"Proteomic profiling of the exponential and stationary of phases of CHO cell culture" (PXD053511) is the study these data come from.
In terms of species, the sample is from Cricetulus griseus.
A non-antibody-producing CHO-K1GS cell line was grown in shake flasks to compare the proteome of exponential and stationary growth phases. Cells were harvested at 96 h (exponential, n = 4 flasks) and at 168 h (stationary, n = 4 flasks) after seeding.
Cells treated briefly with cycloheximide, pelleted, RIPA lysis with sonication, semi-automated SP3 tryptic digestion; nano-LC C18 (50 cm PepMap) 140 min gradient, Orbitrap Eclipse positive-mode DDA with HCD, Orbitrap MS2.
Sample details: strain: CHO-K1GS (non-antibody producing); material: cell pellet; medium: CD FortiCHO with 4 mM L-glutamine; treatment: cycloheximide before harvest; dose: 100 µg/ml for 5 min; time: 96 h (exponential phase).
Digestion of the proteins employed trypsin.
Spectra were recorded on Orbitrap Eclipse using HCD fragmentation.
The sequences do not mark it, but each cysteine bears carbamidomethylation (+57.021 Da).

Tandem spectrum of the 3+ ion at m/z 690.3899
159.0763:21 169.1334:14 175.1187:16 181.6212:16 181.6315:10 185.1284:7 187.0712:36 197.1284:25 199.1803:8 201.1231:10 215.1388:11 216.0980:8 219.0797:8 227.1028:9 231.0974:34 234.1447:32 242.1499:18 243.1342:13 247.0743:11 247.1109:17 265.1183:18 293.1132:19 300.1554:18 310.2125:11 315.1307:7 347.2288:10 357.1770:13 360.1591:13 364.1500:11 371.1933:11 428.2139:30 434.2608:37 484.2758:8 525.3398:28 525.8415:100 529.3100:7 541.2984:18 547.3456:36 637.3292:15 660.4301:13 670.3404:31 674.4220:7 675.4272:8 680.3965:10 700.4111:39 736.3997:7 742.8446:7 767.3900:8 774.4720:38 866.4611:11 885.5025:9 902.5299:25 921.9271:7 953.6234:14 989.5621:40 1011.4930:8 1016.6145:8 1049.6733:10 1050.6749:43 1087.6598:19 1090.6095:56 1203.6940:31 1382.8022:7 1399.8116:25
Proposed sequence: DALGALEPVLTSQNILSISK
How sure: very high
Theoretical neutral mass: 2068.1416 Da
Share of listed intensity explained: 59%
Backbone bonds with an ion: 17 of 19
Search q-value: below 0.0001
Protein: Neuroblastoma-amplified sequence isoform X1 (Nbas, A0A9J7G9A5)
Organism: Cricetulus griseus
Observed mass: 2068.148 Da
Stretches of unproven order: D1-A2, S19-K20
Fragment assignments:
  159.0763 a2
  169.1334 internal-PV-CO
  185.1284 internal-AL
  187.0712 b2
  197.1284 internal-PV
  201.1231 internal-LS
  215.1388 internal-LT
  216.0980 internal-SQ
  227.1028 internal-EP
  234.1447 y2
  242.1499 internal-ALG
  243.1342 internal-LE
  300.1554 b3
  310.2125 internal-PVL
  347.2288 y3
  357.1770 b4
  371.1933 internal-GALE
  428.2139 b5
  434.2608 y4
  541.2984 b6
  547.3456 y5
  660.4301 y6
  670.3404 b7
  700.4111 y13^2
  767.3900 b8
  774.4720 y7
  866.4611 b9
  885.5025 y17^2
  902.5299 y8
  989.5621 y9
  1090.6095 y10
  1203.6940 y11
  1399.8116 y13